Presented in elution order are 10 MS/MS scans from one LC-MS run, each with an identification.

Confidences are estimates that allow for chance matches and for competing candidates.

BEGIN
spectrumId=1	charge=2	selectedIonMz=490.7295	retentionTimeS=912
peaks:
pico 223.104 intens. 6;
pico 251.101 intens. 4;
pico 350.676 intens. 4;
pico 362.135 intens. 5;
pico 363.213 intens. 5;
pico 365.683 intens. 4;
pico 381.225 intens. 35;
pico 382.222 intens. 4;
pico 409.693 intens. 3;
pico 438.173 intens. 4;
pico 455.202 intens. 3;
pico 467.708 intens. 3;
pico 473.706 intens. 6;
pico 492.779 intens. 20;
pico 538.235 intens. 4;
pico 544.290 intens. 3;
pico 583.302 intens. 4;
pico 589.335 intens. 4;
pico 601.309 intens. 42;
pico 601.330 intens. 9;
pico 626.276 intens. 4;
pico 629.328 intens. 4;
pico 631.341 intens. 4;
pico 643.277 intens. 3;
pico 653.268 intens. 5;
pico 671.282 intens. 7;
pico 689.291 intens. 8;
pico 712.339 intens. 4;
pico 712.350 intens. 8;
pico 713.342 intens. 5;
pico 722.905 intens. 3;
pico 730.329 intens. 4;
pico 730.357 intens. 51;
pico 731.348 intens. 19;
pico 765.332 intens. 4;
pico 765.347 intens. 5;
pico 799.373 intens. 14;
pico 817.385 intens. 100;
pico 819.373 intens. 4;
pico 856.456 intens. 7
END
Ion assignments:
a2	223.104
b2	251.101
b3-H2O	362.135
y3-H2O	363.213
y6^2	365.683
y3	381.225
GYPH internal	455.202
y4	544.290
y5	601.309
y6-H2O	712.339
y6	730.357
y7-H2O	799.373
y7	817.385
Plausible peptides:
- YSEGYPHK	99%

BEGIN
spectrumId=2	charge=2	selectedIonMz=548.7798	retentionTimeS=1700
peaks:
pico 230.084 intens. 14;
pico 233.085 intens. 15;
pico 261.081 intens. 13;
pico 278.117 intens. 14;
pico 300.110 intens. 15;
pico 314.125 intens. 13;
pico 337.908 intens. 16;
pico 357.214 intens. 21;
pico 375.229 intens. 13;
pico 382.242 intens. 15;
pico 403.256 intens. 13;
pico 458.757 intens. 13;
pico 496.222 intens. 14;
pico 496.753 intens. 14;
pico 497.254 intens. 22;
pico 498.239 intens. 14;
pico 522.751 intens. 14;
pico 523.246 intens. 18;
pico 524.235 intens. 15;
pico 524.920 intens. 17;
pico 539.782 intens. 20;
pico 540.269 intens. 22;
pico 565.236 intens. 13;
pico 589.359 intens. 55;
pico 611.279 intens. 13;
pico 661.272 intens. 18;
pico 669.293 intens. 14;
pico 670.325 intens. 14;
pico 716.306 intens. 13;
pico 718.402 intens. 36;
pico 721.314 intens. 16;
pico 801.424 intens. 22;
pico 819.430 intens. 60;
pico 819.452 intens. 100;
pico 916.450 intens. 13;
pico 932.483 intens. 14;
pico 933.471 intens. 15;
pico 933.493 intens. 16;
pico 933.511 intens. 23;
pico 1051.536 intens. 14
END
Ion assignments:
b2	278.117
y3-H2O	357.214
y3	375.229
p-H2O^2	539.782
p-NH3^2	540.269
y5	589.359
y6	718.402
y7	819.452
y8	933.493
Plausible peptides:
- YNTETLEVK	99%

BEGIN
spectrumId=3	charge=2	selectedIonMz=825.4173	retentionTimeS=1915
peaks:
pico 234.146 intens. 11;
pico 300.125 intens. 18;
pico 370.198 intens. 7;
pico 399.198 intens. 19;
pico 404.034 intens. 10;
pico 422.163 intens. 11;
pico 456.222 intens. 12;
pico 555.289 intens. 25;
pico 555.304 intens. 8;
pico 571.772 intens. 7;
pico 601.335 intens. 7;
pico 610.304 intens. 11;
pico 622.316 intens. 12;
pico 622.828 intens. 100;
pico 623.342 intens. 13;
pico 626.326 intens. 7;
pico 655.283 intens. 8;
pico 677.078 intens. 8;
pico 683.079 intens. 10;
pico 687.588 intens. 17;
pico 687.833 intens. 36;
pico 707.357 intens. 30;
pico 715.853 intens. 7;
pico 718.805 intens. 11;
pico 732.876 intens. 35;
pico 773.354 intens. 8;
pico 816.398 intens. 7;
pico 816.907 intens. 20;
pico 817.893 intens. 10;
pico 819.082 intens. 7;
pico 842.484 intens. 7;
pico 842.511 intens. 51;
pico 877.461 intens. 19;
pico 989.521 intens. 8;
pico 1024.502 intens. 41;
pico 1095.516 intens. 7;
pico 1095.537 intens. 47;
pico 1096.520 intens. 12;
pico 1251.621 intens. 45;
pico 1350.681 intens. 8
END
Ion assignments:
y2	234.146
b3	300.125
b4	399.198
b5	456.222
b6	555.289
b7	626.326
y7	707.357
y15^2	732.876
b8	773.354
p-H2O^2	816.398
p-NH3^2	816.907
y9	877.461
y10	1024.502
y11	1095.537
y13	1251.621
y14	1350.681
Plausible peptides:
- NANVGVAM(ox)GITGTDVSK	99%

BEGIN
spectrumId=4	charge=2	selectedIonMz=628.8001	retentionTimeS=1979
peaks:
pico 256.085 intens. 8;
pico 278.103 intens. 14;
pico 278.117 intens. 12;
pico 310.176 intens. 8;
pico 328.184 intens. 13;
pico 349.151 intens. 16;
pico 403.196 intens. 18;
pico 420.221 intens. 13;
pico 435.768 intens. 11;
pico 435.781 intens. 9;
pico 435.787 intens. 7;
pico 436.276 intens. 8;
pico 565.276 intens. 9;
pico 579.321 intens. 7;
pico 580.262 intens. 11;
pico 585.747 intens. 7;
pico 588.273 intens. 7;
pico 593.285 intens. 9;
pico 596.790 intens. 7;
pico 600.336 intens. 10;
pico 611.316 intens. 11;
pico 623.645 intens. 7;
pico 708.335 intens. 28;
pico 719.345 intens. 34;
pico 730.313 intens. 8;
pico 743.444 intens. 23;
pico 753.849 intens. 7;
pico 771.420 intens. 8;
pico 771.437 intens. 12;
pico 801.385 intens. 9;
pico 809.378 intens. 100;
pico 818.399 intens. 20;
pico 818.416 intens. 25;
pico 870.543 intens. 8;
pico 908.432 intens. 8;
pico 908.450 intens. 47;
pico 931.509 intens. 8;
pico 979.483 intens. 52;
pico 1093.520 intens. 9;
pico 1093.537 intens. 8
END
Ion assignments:
b2	278.117
b3	349.151
y4	580.262
y5	708.335
y6	809.378
y7	908.450
y8	979.483
y9	1093.520
Plausible peptides:
- YNAVTQFEER	99%

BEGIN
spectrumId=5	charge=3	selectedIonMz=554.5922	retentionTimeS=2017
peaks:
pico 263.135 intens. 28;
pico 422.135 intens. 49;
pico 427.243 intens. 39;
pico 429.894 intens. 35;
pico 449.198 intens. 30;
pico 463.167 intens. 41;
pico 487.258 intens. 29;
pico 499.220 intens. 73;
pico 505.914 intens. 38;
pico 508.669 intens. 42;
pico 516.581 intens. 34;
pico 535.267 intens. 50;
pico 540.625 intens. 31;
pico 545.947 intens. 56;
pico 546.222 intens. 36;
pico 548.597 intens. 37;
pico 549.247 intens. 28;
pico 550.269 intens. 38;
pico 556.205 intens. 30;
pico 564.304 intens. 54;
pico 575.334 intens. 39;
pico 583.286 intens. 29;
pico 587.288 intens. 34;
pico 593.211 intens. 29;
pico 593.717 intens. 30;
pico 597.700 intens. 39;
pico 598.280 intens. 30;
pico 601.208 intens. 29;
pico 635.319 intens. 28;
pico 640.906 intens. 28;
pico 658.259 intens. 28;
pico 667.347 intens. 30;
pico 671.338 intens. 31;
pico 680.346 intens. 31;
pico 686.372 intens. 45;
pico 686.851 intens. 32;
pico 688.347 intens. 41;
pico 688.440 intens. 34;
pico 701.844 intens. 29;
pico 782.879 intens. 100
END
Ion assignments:
p-H2O^3	548.597
y5	575.334
y10^2	587.288
b10-NH3^2	593.211
b10-NH3^2+i	593.717
b11^2	658.259
y6-NH3	686.372
y12^2	686.851
Plausible peptides:
- EC(cam)AQHGEFQDIISK	90%

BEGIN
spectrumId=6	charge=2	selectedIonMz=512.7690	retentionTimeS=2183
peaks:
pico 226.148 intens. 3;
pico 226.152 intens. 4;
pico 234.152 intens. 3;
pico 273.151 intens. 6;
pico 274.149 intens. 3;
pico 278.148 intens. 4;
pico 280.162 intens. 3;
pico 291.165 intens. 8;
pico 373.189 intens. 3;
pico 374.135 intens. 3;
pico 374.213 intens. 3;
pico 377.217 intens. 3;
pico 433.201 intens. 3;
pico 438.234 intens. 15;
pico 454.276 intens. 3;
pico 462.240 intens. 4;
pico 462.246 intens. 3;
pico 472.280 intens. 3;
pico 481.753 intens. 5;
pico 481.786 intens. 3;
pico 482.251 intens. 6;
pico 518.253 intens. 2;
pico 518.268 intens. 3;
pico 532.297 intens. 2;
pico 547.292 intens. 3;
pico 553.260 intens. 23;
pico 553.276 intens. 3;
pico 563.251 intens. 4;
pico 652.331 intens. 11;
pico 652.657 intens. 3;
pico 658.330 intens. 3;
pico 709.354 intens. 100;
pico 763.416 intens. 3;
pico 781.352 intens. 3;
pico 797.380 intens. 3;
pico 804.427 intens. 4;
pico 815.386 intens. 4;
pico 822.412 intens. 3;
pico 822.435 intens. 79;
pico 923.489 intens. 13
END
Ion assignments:
y3-H2O	273.151
y3	291.165
y4	438.234
y9^2	462.246
b5	472.280
y5	553.260
y6	652.331
y7	709.354
y8-H2O	804.427
y8	822.435
y9	923.489
Plausible peptides:
- TTLGVDFGSK	99%

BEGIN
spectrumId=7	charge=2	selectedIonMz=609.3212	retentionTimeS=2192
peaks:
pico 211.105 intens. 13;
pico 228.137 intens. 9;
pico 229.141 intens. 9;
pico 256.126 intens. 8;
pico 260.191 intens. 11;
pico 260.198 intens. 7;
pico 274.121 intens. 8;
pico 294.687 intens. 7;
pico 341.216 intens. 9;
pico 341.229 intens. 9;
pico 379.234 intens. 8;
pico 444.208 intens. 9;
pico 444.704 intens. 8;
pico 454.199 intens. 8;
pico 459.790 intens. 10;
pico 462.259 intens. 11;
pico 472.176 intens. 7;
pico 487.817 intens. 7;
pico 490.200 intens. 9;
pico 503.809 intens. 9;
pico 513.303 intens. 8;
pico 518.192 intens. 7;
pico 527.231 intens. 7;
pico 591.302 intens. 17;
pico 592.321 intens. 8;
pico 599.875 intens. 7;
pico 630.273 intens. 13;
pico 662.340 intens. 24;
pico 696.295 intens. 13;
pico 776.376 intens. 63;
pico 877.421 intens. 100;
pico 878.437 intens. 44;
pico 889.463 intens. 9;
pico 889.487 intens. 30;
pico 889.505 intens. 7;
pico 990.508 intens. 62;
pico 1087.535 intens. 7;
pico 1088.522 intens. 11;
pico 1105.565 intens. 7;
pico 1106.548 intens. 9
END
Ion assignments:
b2-NH3	211.105
b2	228.137
y2	260.198
b3	341.216
y4	462.259
y5	591.302
y6	662.340
y7	776.376
y8	877.421
y9	990.508
y10-NH3	1087.535
Plausible peptides:
- LNLTNAESDLK	99%

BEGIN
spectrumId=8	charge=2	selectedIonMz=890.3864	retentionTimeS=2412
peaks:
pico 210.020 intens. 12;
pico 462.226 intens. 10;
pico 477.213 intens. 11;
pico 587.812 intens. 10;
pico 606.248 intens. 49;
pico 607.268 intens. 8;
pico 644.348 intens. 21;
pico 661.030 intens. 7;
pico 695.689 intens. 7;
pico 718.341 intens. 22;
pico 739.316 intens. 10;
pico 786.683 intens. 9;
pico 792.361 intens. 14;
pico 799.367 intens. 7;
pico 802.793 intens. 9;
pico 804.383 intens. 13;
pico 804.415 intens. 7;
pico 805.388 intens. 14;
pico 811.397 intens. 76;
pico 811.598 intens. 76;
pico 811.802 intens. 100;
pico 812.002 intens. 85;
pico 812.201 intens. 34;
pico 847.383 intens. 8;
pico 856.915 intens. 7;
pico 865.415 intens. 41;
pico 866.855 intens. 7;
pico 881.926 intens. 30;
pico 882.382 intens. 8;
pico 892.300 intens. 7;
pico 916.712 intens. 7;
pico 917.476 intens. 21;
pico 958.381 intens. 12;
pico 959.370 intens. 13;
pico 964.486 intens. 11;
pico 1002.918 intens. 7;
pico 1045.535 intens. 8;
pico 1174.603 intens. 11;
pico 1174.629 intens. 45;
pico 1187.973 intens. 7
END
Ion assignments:
y5	644.348
y6	804.383
y7	917.476
b8-H2O	958.381
b8-NH3	959.370
y8	1045.535
Plausible peptides:
- EC(cam)GVC(cam)EQIC(cam)PMQIR	90%
Another precursor seems to contribute: YANQEPIVFANASAER, charge 2, m/z 890.44; its peaks: b4 477.213, b5 606.248, y8 865.415, y9 964.486, y11 1174.629

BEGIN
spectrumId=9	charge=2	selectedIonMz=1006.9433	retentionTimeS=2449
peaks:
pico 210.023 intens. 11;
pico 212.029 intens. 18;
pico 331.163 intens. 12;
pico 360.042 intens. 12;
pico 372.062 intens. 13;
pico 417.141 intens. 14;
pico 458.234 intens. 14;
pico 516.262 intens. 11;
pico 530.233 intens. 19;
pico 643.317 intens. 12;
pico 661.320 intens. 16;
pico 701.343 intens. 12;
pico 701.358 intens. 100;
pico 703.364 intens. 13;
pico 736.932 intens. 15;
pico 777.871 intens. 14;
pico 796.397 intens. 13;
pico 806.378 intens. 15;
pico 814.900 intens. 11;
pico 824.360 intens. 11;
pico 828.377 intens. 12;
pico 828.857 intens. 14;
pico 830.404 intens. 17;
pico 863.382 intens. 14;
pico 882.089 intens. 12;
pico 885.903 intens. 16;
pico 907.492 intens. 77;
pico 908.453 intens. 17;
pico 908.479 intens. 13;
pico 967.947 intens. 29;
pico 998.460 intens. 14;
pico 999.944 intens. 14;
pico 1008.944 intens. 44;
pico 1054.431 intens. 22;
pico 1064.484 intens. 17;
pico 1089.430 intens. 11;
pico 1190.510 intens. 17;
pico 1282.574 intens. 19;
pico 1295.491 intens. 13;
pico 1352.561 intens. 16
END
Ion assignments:
b5-H2O	530.233
b6-H2O	643.317
b6	661.320
y6	701.358
b7-H2O	806.378
y7	830.404
b9	1054.431
y11	1352.561
Plausible peptides:
- IESMSLYDDEEPDSNLR	90%

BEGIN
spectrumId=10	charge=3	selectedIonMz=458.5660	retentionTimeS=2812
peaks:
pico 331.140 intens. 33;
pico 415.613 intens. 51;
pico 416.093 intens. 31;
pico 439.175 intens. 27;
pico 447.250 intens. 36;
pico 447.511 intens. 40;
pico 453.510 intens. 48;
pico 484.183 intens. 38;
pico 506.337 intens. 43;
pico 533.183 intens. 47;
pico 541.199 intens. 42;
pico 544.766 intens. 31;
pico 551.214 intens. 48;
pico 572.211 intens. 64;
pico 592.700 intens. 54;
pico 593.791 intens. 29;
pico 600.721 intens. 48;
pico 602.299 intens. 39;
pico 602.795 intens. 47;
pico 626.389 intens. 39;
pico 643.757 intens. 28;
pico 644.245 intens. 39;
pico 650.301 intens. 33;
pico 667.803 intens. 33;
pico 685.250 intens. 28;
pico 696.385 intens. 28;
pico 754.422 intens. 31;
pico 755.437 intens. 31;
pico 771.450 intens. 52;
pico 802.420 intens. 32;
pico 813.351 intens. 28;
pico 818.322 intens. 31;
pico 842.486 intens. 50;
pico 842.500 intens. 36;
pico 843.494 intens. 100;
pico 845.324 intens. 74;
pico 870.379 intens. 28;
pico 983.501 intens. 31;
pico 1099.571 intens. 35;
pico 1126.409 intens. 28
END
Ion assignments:
y4	506.337
y10-NH3^2	593.791
y10^2	602.299
y6-NH3	754.422
y6	771.450
y7	842.486
Plausible peptides:
- GIDDMAQHFLVK	90%

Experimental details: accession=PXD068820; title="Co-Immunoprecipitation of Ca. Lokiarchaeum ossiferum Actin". Sample source (organism): Candidatus Lokiarchaeum ossiferum. The sample: material: formaldehyde-crosslinked cell lysate; treatment: anti-Lokiactin antibody pull-down; extract: immunoprecipitation, on-bead digest. The peptides come from proteins digested with trypsin. Instrument used: timsTOF HT.